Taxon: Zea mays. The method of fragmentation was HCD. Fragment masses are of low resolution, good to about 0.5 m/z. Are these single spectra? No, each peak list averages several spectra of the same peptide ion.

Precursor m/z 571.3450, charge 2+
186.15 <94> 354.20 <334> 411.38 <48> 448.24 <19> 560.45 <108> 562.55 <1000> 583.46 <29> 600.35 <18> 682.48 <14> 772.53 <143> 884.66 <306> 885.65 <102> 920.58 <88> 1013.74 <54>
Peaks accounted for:
- 884.66: y8
- 1013.74: y9 +E
- 583.46: b5
- 186.15: y2-18
- 354.20: b3-17
- 920.58: b8-18
- 562.55: p-18^2
- 885.65: y8 isotope
Leading candidate: QEILVLIEGK
Reliability: good
Molecular formula: C52H92N12O16
Bond coverage: 3 of 9